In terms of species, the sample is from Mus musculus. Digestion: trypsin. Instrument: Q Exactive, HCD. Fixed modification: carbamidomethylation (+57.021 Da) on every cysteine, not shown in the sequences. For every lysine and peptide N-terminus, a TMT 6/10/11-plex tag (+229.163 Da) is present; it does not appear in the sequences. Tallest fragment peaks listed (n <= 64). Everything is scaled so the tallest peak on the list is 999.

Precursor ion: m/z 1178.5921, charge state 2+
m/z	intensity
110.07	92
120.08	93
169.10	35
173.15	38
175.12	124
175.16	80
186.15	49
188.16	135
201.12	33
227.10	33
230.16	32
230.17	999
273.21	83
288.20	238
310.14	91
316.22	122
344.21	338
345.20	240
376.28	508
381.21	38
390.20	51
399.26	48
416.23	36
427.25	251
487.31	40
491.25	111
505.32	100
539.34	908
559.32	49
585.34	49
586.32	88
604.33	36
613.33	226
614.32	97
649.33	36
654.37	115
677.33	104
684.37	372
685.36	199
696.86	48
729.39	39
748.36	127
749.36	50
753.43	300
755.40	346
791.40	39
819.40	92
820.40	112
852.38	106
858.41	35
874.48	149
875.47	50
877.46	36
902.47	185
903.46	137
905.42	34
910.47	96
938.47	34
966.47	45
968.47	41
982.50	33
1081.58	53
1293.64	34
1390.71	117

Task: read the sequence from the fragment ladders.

The precursor sits at m/z 1178.5921 with charge 2+, so the neutral mass is 2355.170 Da.

y series from the C-terminal end, starting value H2O + H+ (19.018):
y1 376.28: +357.26 = K(+229.16)
y2 539.34: +163.06 = Y
y3 654.37: +115.03 = D
y4 753.43: +99.06 = V
y? 982.50: +229.07 = tentatively D + N, order unknown
y? 1081.58: +99.08 = V
y? 1390.71: +309.13 = unidentified residues
Last y ion to MH+: 965.47 = unidentified residues

b ladder as read from the N-terminus, with a proton (1.007) as the base:
b1 344.21: +343.20 = N with the terminal +229.16
b2 491.25: +147.04 = M(+15.99)
b3 677.33: +186.08 = W
b4 748.36: +71.03 = A
b5 819.40: +71.04 = A
b6 966.47: +147.07 = F

Together the steps give NM[Oxidation]WAAF<309.13>V<229.07>VDYK, with each open stretch written as its mass.

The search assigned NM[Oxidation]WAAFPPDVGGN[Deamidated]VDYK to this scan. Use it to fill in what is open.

309.13 = PPD (calculated 309.132)
229.07 = GGN[Deamidated] (calculated 229.070)
The peptide's calculated mass is 2355.161 Da.

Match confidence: good
Interpreted peaks: 120.08 (Imm-F); 230.17 (cleaved tag); 310.14 (internal PPD); 316.22 (a1); 344.21 (b1); 376.28 (y1); 427.25 (b2-CH4SO); 491.25 (b2); 539.34 (y2); 613.33 (b3-CH4SO); 649.33 (a3); 654.37 (y3); 677.33 (b3); 684.37 (b4-CH4SO); 748.36 (b4); 753.43 (y4); 755.40 (b5-CH4SO); 791.40 (a5); 819.40 (b5); 902.47 (b6-CH4SO); 938.47 (a6); 966.47 (b6); 982.50 (y7); 1081.58 (y8); 1390.71 (y11)